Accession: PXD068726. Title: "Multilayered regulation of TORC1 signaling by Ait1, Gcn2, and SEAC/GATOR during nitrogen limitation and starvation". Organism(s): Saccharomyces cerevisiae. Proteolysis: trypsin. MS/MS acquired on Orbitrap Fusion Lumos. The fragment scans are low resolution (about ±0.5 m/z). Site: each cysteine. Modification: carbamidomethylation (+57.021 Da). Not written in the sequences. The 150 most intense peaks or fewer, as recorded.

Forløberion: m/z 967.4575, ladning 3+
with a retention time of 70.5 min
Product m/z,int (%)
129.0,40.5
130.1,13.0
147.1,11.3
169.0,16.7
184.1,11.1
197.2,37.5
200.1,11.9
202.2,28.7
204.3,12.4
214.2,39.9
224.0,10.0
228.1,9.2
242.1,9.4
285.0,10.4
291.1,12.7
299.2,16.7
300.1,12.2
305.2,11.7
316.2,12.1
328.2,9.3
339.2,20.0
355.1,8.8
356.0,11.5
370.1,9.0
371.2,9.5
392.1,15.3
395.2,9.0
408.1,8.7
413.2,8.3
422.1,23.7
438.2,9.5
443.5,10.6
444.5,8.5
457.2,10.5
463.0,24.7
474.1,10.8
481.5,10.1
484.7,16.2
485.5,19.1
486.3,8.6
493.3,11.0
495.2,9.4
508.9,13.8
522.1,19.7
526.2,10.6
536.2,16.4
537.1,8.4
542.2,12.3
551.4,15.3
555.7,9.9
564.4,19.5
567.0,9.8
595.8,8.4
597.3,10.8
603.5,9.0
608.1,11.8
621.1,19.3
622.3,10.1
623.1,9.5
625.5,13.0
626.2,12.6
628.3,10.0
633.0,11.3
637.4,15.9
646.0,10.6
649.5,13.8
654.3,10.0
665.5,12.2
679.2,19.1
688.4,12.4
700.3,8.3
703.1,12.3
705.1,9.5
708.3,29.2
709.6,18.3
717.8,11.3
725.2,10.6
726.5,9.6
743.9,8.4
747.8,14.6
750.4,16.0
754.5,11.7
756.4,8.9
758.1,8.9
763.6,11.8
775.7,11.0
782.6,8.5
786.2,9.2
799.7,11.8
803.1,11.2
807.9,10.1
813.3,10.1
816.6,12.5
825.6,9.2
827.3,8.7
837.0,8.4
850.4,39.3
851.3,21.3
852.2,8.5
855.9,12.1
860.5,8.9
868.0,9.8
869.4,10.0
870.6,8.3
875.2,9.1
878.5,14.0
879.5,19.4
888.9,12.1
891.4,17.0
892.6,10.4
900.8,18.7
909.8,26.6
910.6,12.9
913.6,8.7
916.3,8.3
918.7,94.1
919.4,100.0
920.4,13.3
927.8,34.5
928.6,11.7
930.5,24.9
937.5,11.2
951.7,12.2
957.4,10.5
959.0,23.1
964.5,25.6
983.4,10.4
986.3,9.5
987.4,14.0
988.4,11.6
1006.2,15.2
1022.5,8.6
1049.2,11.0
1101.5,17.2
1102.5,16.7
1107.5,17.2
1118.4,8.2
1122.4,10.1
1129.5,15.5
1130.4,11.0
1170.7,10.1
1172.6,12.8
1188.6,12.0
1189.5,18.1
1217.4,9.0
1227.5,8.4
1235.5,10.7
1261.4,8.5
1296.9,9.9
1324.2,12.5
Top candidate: QINSNNNSGININNNTSHNSNINMGSK, 0.98
Modifications: none | Formula: C113H186N42O46S | Monoisotopic mass: 2899.3227 Da | Cleavages seen: 12 of 26 | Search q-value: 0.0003 | Source protein: Transcription factor SFP1 (SFP1, P32432) | Observed mass: 2899.351 Da | Residues the ladder does not order: Q1-I2, S4-N5, N6-I12, N13-T16, S20-I22, G25-S26
Identified fragments: y(1) = 147.1, y(3) = 291.1, y(4) = 422.1, y(5) = 536.2, y(8) = 850.4, y(9) = 964.5, y(10) = 1101.5, y(11) = 1188.6, y(15)++ = 816.6, y(22)++ = 1172.6, b(2) = 242.1, b(3) = 356.0, y(1)-H2O = 129.0, a(2) = 214.2, a(3) = 328.2, y(8) isotope = 851.3